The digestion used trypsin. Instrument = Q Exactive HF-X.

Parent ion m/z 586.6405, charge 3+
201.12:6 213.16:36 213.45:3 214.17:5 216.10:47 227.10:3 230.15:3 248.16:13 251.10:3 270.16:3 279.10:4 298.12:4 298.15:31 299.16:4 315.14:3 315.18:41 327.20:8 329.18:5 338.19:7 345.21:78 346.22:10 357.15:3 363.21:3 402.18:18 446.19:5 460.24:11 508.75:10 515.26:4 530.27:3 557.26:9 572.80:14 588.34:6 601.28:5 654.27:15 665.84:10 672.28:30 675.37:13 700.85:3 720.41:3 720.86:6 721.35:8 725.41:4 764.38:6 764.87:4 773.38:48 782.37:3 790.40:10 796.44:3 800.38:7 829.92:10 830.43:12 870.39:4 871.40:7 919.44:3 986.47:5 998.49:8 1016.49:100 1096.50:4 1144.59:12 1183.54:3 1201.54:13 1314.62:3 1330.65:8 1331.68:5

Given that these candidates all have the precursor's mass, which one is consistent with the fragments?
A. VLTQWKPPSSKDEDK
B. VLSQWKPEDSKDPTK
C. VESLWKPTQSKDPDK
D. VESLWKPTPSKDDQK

Choice B, VLSQWKPEDSKDPTK.

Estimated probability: 0.99
Fragment matches: b_2 at 213.16 | internal SQ at 216.10 | y_2-H2O at 230.15 | y_2 at 248.16 | internal WK at 315.18 | y_3-H2O at 327.20 | y_6-H2O²⁺ at 329.18 | y_6²⁺ at 338.19 | y_3 at 345.21 | internal SQW at 402.18 | internal DSKD at 446.19 | y_4 at 460.24 | y_9²⁺ at 508.75 | internal LSQW at 515.26 | internal SQWK at 530.27 | internal PEDSK at 557.26 | y_10²⁺ at 572.80 | y_5 at 588.34 | y_11²⁺ at 665.84 | y_6 at 675.37 | y_12-H2O²⁺ at 720.86 | y_12-NH3²⁺ at 721.35 | b_6-NH3 at 725.41 | y_13-H2O²⁺ at 764.38 | y_13-NH3²⁺ at 764.87 | y_13²⁺ at 773.38 | y_7 at 790.40 | y_14²⁺ at 829.92 | y_8 at 919.44 | y_9-H2O at 998.49 | y_9 at 1016.49 | y_10 at 1144.59 | y_11 at 1330.65